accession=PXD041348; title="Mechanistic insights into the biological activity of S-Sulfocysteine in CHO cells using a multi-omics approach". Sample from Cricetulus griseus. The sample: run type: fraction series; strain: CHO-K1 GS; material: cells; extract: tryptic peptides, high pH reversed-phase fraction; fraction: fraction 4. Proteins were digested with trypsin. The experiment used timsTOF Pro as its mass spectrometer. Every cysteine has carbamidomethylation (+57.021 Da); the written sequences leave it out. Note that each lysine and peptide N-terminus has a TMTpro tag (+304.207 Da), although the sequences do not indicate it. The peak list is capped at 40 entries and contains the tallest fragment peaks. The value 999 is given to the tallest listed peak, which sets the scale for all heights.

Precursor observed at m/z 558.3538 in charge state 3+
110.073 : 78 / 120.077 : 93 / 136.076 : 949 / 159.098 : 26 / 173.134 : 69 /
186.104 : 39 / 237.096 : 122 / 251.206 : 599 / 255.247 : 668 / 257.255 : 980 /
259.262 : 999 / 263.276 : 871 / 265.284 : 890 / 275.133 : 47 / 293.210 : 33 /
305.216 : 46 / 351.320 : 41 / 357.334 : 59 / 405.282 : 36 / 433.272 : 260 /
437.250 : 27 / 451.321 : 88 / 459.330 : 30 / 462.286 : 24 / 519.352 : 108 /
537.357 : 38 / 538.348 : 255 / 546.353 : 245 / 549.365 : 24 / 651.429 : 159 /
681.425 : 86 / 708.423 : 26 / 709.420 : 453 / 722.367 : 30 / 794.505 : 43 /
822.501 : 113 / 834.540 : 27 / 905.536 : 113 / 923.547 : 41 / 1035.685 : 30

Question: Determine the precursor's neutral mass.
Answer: 1672.040 Da, which is the difference m/z − 1.00728 multiplied by 3.

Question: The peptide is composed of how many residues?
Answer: Length: 9 residues.

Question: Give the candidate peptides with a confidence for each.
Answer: QLYLTVLSK
Probability: 99%

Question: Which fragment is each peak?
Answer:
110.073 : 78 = ? / 120.077 : 93 = ? / 136.076 : 949 = Y immonium / 159.098 : 26 = ? / 173.134 : 69 = ? /
186.104 : 39 = ? / 237.096 : 122 = ? / 251.206 : 599 = ? / 255.247 : 668 = ? / 257.255 : 980 = ? /
259.262 : 999 = ? / 263.276 : 871 = ? / 265.284 : 890 = ? / 275.133 : 47 = ? / 293.210 : 33 = ? /
305.216 : 46 = ? / 351.320 : 41 = ? / 357.334 : 59 = ? / 405.282 : 36 = a1+ / 433.272 : 260 = b1+ /
437.250 : 27 = ? / 451.321 : 88 = y1+ / 459.330 : 30 = ? / 462.286 : 24 = ? / 519.352 : 108 = ? /
537.357 : 38 = ? / 538.348 : 255 = y2+ / 546.353 : 245 = b2+ / 549.365 : 24 = ? / 651.429 : 159 = y3+ /
681.425 : 86 = a3+ / 708.423 : 26 = ? / 709.420 : 453 = b3+ / 722.367 : 30 = ? / 794.505 : 43 = a4+ /
822.501 : 113 = b4+ / 834.540 : 27 = ? / 905.536 : 113 = b5-H2O+ / 923.547 : 41 = b5+ / 1035.685 : 30 = ?

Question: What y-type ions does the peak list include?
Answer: y1, y2 and y3.